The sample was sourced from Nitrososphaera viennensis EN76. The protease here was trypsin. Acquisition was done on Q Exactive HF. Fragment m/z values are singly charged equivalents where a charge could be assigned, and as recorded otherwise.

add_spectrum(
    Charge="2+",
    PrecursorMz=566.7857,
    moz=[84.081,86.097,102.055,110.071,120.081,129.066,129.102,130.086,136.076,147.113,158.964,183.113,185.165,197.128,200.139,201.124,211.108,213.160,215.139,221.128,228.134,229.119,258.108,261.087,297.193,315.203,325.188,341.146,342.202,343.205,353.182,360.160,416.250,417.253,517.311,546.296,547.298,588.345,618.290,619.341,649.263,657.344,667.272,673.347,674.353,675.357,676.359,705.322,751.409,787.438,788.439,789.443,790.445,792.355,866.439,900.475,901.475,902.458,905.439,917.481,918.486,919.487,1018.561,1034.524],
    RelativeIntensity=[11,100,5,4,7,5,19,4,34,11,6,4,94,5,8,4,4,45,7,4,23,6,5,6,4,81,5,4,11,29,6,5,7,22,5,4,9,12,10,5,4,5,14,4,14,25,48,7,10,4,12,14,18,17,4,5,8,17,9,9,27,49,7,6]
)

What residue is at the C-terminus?
Lysine, written K.

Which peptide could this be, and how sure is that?
INISSPDQMK
Estimated confidence: 99%

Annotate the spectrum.
imm. K-NH3 at 84.08, imm. L/I at 86.10, y1-H2O at 129.10, y1-NH3 at 130.09, y1 at 147.11, a2 at 200.14, b2-NH3 at 211.11, b2 at 228.13, y5 at 618.29, y6 at 705.32, y7 at 792.36, y8 at 905.44